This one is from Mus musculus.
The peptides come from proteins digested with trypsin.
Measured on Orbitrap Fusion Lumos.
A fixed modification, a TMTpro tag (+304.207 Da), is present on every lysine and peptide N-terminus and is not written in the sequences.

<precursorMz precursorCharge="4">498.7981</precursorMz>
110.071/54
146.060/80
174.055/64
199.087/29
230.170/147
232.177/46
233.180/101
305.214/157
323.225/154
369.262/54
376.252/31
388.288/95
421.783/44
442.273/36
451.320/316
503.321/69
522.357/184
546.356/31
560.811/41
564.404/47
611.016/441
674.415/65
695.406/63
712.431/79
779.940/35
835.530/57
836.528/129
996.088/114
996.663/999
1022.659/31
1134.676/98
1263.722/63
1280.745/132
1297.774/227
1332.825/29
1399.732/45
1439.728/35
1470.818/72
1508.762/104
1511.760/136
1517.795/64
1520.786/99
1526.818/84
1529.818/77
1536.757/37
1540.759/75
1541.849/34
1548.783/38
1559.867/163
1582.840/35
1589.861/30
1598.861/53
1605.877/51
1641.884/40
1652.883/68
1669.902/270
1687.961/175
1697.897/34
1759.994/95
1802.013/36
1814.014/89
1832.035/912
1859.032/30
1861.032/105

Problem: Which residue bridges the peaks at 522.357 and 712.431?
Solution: Observed 190.074, residue mass 190.074, matched to tryptophan (W) with oxidation to kynurenine.

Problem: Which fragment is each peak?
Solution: y1 +K at 451.320 | y2 +A at 522.357 | y3 +W[+3.9949] at 712.431 | b1²⁺ +K at 369.262 | b3 +ER at 1022.659 | b5 +EE at 1280.745 | b6 +W[+3.9949] at 1470.818 | b7 +A at 1541.849 | y3-NH3 at 695.406 | b3-NH3²⁺ at 503.321 | b4-NH3 at 1134.676 | b5-NH3 at 1263.722 | whole tag at 305.214

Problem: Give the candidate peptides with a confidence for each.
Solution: KEREEW[+3.9949]AK, very likely, 90%

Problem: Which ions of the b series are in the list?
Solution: b1, b3, b5, b6 and b7.

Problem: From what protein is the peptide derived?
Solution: Cytochrome b-c1 complex subunit 7 (Uqcrb, Q9D855), residues 103 to 110.

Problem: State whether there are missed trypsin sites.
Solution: The enzyme failed to cut after K1 and R3, giving a count of 2.